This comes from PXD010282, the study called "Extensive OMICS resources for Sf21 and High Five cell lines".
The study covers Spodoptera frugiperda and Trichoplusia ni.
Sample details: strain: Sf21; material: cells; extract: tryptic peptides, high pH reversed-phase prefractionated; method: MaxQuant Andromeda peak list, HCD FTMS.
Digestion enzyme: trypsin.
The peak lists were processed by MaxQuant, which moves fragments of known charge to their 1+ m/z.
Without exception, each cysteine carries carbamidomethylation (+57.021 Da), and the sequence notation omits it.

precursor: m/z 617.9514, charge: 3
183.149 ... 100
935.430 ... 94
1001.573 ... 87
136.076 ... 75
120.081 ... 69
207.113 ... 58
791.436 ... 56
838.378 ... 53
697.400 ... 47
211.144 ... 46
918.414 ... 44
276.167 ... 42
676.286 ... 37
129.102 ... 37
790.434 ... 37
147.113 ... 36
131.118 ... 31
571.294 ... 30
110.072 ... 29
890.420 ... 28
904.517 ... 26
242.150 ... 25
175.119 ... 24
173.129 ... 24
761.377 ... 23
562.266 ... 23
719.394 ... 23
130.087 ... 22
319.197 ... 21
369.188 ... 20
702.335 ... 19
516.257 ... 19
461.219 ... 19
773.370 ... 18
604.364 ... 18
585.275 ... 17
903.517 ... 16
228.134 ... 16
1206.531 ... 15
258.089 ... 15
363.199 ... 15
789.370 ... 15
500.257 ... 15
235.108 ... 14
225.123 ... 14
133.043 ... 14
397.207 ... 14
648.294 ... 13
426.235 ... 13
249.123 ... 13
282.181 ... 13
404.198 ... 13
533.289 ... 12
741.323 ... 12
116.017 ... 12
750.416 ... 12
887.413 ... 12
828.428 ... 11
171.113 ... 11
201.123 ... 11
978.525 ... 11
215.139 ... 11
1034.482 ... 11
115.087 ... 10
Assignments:
y1 +R: 175.119
y2 +T: 276.167
y3 +S: 363.199
y4 +H: 500.257
y5 +A: 571.294
y6 +M: 702.335
y7 +A: 773.370
y8 +N: 887.413
y9 +F: 1034.482
y11 +GD: 1206.531
y13^2 +FQ: 741.323
b2 +LQ: 242.150
b2-17: 225.123
imm(H): 110.072
imm(F): 120.081
Call: LQEFQGDFNAMAHSTR (0.99)
Formula: C79H118N24O26S | Precursor error: -2.5 ppm | Matched intensity: 20% | Backbone bonds with an ion: 12 of 15 | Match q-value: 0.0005